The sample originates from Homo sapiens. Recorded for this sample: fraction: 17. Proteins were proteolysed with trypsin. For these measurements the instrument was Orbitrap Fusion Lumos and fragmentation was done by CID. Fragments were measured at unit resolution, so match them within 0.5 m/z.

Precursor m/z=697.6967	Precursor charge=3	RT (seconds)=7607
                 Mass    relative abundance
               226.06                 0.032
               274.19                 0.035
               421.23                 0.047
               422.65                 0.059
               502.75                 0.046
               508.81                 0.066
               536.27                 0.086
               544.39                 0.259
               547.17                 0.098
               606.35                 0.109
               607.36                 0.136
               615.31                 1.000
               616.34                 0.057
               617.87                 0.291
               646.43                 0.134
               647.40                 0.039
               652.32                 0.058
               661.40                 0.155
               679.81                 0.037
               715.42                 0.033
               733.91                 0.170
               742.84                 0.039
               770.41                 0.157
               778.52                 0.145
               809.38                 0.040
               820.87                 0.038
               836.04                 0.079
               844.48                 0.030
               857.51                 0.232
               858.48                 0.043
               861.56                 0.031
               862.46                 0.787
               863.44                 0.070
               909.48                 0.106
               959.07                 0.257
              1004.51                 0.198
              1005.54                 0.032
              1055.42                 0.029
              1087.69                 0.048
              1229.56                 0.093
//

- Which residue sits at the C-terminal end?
  Arginine [R].

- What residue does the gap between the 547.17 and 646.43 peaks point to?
  Spacing 99.26 -> valine (V), residue mass 99.07.

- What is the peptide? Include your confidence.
  (tmt)-VAFVSEPGAFSYADFVR
Estimated confidence: 99%
Runners-up: nothing close

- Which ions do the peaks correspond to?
  274.19 → y2
421.23 → y3
536.27 → y4
607.36 → y5
770.41 → y6
857.51 → y7
1004.51 → y8
502.75 → y8^2+
1229.56 → y11
615.31 → y11^2+
679.81 → y12^2+
547.17 → b3
646.43 → b4
862.46 → b6
508.81 → b8^2+
1087.69 → b9
544.39 → b9^2+
617.87 → b10^2+
661.40 → b11^2+
742.84 → b12^2+
778.52 → b13^2+
836.04 → b14^2+
909.48 → b15^2+
959.07 → b16^2+
606.35 → y11-H2O^2+
715.42 → b5-H2O
844.48 → b6-H2O
652.32 → b11-H2O^2+
733.91 → b12-H2O^2+
647.40 → b4 13C
858.48 → y7 13C
863.44 → b6 13C
1005.54 → y8 13C

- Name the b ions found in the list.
  b3, b4, b6, b8, b9, b10, b11, b12, b13, b14, b15 and b16.

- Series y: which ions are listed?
  y2, y3, y4, y5, y6, y7, y8, y11 and y12.

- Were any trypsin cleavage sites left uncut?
  There are none.

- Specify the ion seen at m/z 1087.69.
  m/z 1087.69 is identified as b9, representing the first 9 residues (VAFVSEPGA), charge 1+.